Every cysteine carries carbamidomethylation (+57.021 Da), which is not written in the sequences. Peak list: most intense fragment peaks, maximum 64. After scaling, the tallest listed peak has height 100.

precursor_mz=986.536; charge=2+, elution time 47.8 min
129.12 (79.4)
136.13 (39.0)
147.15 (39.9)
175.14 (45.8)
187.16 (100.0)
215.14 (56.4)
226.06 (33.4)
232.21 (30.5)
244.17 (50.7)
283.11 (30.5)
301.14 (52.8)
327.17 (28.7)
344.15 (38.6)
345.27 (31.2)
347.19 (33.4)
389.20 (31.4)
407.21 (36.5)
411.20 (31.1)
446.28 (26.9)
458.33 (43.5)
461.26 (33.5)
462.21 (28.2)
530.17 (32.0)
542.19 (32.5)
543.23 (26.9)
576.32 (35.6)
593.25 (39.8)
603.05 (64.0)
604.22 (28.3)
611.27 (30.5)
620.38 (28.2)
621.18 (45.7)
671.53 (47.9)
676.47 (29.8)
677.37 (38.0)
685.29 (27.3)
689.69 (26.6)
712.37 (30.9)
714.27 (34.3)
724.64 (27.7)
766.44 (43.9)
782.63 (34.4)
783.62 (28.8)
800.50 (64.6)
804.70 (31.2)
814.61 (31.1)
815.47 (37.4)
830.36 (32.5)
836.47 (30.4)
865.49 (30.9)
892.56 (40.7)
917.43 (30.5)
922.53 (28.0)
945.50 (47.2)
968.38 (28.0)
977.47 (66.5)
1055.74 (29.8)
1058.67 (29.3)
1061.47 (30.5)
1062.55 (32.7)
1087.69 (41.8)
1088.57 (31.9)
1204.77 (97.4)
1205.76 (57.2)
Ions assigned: {"y1": 147.15, "y6": 766.44, "y7": 865.49, "y10": 1204.77, "y10^2+": 603.05, "y11^2+": 676.47, "b2": 215.14, "b3": 344.15, "b4": 458.33, "b5": 621.18, "y1-H2O": 129.12, "b3-NH3": 327.17, "a2": 187.16, "parent-H2O^2+": 977.47, "immonium Y": 136.13, "y10 M+1": 1205.76}
Potential peptides:
1. TLENYFPNKVHQQLIK - near certain, 99%
Modifications: none | Calculated monoisotopic mass: 1971.0578 Da | Explained intensity: 34% | Backbone bonds with an ion: 8 of 15 | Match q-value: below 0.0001 | Neutral mass: 1971.057 Da | Residues whose order the peaks leave open: T1-L2, P7-K9, H11-I15

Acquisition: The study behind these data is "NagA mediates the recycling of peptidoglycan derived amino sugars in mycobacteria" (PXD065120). The sample originates from Mycolicibacterium smegmatis. Sample conditions: material: whole cells; medium: Middlebrook 7H9; time: mid-exponential phase (OD600 0.8); genotype: nagA deletion mutant. Proteins were digested with trypsin. The measurements were made on Orbitrap Fusion. Fragments were measured at unit resolution, so match them within 0.5 m/z.